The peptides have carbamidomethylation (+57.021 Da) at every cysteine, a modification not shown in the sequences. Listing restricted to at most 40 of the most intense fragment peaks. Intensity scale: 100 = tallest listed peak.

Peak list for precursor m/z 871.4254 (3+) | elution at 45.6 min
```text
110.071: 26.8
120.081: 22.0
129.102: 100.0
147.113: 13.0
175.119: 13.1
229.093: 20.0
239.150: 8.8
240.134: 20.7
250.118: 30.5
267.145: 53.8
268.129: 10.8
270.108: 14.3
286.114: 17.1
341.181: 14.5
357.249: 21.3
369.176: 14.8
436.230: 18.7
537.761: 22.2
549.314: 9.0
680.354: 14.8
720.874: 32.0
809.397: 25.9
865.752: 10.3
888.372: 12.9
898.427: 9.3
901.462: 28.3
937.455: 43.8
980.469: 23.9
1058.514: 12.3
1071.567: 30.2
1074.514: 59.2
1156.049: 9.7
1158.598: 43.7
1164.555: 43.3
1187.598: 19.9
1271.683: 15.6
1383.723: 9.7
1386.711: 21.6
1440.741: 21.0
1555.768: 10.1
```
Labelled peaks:
m/z 110.071: imm(H)
m/z 120.081: imm(F)
m/z 175.119: y1
m/z 267.145: b2-H2O
m/z 268.129: b2-NH3
m/z 270.108: internal PDG
m/z 341.181: internal KPD
m/z 369.176: internal PDGV
m/z 436.230: y4
m/z 537.761: y9^2+
m/z 549.314: y5
m/z 680.354: y6
m/z 720.874: y13^2+
m/z 809.397: y7
m/z 865.752: p-NH3^3+
m/z 898.427: y16-NH3^2+
m/z 937.455: y8
m/z 980.469: y17^2+
m/z 1058.514: y19^2+
m/z 1074.514: y9
m/z 1156.049: y21-NH3^2+
m/z 1164.555: y21^2+
m/z 1187.598: y10
m/z 1383.723: y12
m/z 1440.741: y13
m/z 1555.768: y14
Peptide call: (fo)-QKPDGVFQEDGPVIHQEMIGGFR (0.60) or QK(fo)PDGVFQEDGPVIHQEMIGGFR (0.25)
Protein match: Complement C3 (C3, P01027)
Position in protein: 1112-1134
Species: Mus musculus

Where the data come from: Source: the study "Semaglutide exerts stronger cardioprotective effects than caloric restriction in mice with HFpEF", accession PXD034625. Sampled organism(s): Mus musculus. Experimental condition: material: blood plasma. Digestion of the proteins employed trypsin. These are HCD spectra.